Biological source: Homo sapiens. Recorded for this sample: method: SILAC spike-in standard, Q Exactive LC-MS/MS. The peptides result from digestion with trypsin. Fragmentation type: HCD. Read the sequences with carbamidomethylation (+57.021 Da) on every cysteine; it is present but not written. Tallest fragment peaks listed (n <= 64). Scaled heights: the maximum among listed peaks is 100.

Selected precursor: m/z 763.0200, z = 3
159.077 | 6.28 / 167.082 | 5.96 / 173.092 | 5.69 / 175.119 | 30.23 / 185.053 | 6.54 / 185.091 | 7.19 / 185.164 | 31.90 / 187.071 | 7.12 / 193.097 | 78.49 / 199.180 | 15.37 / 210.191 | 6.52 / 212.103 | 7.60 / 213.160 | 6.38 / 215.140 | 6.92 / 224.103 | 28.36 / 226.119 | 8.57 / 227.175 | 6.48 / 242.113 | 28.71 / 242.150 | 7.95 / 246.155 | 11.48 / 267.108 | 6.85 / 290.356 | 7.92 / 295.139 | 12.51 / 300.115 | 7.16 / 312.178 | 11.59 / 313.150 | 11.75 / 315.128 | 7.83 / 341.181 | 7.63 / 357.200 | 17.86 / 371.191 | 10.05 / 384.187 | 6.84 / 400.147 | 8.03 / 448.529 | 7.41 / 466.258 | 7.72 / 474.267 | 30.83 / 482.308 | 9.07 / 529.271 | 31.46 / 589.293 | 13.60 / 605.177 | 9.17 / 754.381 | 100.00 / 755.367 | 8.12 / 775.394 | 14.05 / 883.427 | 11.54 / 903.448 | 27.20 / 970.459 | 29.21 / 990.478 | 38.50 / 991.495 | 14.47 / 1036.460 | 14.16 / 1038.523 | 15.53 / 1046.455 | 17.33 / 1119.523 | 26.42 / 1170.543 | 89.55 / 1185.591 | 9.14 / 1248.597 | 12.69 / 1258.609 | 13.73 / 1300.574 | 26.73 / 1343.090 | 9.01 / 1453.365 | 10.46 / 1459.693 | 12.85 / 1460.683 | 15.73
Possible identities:
#1 GPSAAGEQEPDKESGASVDEVAR isolated at M+1, highly likely
Modifications: none | Theoretical neutral mass: 2285.0408 Da | Cleavages seen: 12 of 22 | Organism: Homo sapiens | Neutral mass: 2286.038 Da (M+1 peak)
Ions assigned:
159.077 | 6.28 n/a / 167.082 | 5.96 n/a / 173.092 | 5.69 n/a / 175.119 | 30.23 y1 / 185.053 | 6.54 n/a / 185.091 | 7.19 n/a / 185.164 | 31.90 n/a / 187.071 | 7.12 n/a / 193.097 | 78.49 n/a / 199.180 | 15.37 n/a / 210.191 | 6.52 n/a / 212.103 | 7.60 n/a / 213.160 | 6.38 n/a / 215.140 | 6.92 n/a / 224.103 | 28.36 b3-H2O / 226.119 | 8.57 n/a / 227.175 | 6.48 n/a / 242.113 | 28.71 b3 / 242.150 | 7.95 n/a / 246.155 | 11.48 y2 / 267.108 | 6.85 n/a / 290.356 | 7.92 n/a / 295.139 | 12.51 b4-H2O / 300.115 | 7.16 n/a / 312.178 | 11.59 n/a / 313.150 | 11.75 b4 / 315.128 | 7.83 int(GEQ) / 341.181 | 7.63 int(PDK) / 357.200 | 17.86 n/a / 371.191 | 10.05 n/a / 384.187 | 6.84 b5 / 400.147 | 8.03 n/a / 448.529 | 7.41 n/a / 466.258 | 7.72 n/a / 474.267 | 30.83 y4 / 482.308 | 9.07 n/a / 529.271 | 31.46 n/a / 589.293 | 13.60 y5 / 605.177 | 9.17 n/a / 754.381 | 100.00 n/a / 755.367 | 8.12 n/a / 775.394 | 14.05 y7 / 883.427 | 11.54 n/a / 903.448 | 27.20 y9 / 970.459 | 29.21 n/a / 990.478 | 38.50 y10 / 991.495 | 14.47 n/a / 1036.460 | 14.16 n/a / 1038.523 | 15.53 n/a / 1046.455 | 17.33 n/a / 1119.523 | 26.42 y11 / 1170.543 | 89.55 n/a / 1185.591 | 9.14 n/a / 1248.597 | 12.69 n/a / 1258.609 | 13.73 n/a / 1300.574 | 26.73 n/a / 1343.090 | 9.01 n/a / 1453.365 | 10.46 n/a / 1459.693 | 12.85 y14 / 1460.683 | 15.73 n/a